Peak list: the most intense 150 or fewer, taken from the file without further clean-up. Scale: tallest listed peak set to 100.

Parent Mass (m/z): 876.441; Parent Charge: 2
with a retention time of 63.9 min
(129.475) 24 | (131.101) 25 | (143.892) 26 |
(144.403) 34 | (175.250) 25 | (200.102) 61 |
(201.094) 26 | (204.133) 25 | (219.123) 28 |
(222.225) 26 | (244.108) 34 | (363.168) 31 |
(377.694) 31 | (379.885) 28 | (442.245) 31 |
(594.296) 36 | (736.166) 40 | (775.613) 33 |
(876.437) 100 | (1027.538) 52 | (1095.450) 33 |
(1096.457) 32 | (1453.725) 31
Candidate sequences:
1) AQVTGHMGPDQLDAALK, probability 90%
Modified residues: none; Chemical formula: C74H122N22O25S; Matched intensity: 34%; Bonds covered: 4 of 16; Protein match: Malate dehydrogenase (MDH2, A0A671X6Z0); Protein's organism: Sparus aurata
What each peak is: [(876.437, "prec^2"), (200.102, "b2"), (1027.538, "y10"), (594.296, "b6"), (1453.725, "y14")]

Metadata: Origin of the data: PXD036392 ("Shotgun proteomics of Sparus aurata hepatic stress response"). This sample is of Sparus aurata origin. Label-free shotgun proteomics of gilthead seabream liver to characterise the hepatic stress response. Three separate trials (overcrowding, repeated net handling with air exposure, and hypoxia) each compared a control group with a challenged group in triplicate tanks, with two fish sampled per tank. Experimental condition: material: liver; trial: hypoxia; time: 48 h. Enzyme: trypsin. Instrument = Q Exactive.